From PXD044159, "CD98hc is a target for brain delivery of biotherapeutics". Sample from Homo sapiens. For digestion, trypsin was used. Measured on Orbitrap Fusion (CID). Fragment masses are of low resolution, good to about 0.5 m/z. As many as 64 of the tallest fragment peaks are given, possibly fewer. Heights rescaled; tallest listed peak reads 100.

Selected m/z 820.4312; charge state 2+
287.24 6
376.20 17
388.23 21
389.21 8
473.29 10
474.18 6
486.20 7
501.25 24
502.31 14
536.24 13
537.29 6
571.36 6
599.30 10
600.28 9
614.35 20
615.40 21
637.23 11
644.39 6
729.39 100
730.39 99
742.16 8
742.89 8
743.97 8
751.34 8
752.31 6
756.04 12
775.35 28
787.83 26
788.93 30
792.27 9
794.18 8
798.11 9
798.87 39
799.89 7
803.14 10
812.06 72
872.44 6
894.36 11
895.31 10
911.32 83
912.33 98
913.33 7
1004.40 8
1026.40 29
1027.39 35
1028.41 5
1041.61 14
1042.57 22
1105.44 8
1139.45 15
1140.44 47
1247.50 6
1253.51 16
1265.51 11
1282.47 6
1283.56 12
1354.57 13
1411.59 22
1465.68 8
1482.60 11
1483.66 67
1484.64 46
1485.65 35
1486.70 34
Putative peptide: (tmt)-GTILDC(cam)NTC(cam)K(tmt)
Posterior probability: 0.99
Modifications: a TMT 6/10/11-plex tag on the N-terminus, carbamidomethylation on C6, carbamidomethylation on C9 and a TMT 6/10/11-plex tag on K10
Molecular formula: C62[13C]8H120N16[15N]2O22S2
Error: +0.2 ppm
Share of listed intensity explained: 28%
Bond coverage: 9 of 9
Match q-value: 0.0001
Organism: Homo sapiens
Order not fixed by the main ion series: none
Interpreted peaks: 287.24 = b1, 376.20 = y1, 388.23 = b2, 473.29 = a3, 501.25 = b3, 536.24 = y2, 537.29 = y2 M+1, 614.35 = b4, 637.23 = y3, 729.39 = b5, 751.34 = y4, 872.44 = b6-NH3, 894.36 = y5-NH3, 911.32 = y5, 1026.40 = y6, 1139.45 = y7, 1247.50 = b9-NH3